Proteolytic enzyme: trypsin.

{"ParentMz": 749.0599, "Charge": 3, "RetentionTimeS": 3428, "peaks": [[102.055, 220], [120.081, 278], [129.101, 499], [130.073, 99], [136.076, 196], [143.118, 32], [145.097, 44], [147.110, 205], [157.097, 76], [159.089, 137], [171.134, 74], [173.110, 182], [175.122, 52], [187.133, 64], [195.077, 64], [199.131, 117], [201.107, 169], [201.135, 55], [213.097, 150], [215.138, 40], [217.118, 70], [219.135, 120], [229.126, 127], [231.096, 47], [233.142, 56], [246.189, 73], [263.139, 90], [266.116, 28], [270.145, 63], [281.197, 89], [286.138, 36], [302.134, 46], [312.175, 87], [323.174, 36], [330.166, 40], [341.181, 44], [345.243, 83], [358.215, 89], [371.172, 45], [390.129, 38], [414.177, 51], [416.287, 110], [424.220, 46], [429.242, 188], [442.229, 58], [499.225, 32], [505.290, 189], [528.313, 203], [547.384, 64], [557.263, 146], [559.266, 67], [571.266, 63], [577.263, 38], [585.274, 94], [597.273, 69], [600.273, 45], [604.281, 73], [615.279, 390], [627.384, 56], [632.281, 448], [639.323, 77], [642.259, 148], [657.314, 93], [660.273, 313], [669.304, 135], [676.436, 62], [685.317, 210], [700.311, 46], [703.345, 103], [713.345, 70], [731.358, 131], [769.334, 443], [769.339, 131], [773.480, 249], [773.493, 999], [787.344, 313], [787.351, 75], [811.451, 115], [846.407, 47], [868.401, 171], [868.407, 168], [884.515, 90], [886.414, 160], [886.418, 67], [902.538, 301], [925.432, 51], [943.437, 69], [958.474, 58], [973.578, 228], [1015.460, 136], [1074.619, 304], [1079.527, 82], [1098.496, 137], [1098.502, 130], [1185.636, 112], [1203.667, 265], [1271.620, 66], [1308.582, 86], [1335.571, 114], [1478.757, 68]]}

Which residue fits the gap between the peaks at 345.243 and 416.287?
Gap: 71.044 | Match: alanine (A) | Residue mass: 71.037

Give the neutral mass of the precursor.
Applying (m/z − 1.00728) × 3 yields 2244.158 Da.

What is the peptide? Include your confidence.
1. GVPATATDETVETAEPFLAVVK | 99%

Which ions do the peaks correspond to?
102.055 is imm(E); 120.081 is imm(F); 129.101 is a(2); 157.097 is b(2); 270.145 is int(PAT); 302.134 is int(ETA); 330.166 is int(ETV); 341.181 is int(PATA); 345.243 is y(3); 358.215 is int(PFL); 416.287 is y(4); 442.229 is int(PATAT); 627.384 is int(PFLAVV); 676.436 is y(6); 713.345 is b(8); 773.493 is y(7); 884.515 is y(8)-H2O; 902.538 is y(8); 925.432 is b(10)-H2O; 943.437 is b(10); 973.578 is y(9); 1074.619 is y(10); 1185.636 is y(11)-H2O; 1203.667 is y(11)

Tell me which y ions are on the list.
y3, y4, y6, y7, y8, y9, y10 and y11.

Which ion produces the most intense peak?
At m/z 773.493 the ion is y(7), which denotes the last 7 residues (PFLAVVK), charge 1+.

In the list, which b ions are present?
b2, b8 and b10.